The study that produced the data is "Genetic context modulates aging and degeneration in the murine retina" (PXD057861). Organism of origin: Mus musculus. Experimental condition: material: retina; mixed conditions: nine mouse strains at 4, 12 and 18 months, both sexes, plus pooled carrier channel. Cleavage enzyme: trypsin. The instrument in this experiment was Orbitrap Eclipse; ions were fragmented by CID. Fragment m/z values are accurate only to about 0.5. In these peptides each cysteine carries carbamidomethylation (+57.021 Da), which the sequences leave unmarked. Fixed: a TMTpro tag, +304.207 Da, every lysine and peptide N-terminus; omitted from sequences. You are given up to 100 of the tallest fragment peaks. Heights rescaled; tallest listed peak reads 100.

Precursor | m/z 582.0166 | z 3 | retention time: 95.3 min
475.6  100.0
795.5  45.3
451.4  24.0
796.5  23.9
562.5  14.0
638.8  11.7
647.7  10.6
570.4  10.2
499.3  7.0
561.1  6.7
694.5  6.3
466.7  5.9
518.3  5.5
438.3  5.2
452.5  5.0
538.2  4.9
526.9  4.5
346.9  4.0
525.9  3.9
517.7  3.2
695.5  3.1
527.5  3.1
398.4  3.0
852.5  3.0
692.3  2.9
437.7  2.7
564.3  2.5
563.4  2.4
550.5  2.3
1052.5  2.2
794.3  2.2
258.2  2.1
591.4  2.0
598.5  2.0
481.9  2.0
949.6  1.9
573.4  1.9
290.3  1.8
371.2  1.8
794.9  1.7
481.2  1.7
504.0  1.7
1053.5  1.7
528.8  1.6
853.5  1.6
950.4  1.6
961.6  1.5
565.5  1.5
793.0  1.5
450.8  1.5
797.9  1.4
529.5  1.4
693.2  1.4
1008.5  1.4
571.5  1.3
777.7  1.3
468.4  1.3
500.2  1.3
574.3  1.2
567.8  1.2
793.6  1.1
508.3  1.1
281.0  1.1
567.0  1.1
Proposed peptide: YLLTPCLQK
Conf.: 0.99
Formula: C68[13C]14H136N14[15N]4O20S | Calculated mass: 1743.0250 Da | Cleavages seen: 5 of 8 | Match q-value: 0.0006 | From protein: Proteasome assembly chaperone 2 (Psmg2, Q9EST4) | Precursor neutral mass: 1743.028 Da
Explained peaks: y3^2 at 346.9, b4^2 at 398.4, y1 at 451.4, y1 13C at 452.5, y5^2 at 475.6, y6^2 at 525.9, b6^2 at 526.9, y2-NH3 at 562.5, y8^2 or b8-H2O^2 at 638.8, b8^2 at 647.7, y3 at 692.3, y3 13C at 693.2, b3 at 694.5, b3 13C at 695.5, b4 at 795.5, b4 13C at 796.5, y4 at 852.5, y4 13C at 853.5, b6 at 1052.5, b6 13C at 1053.5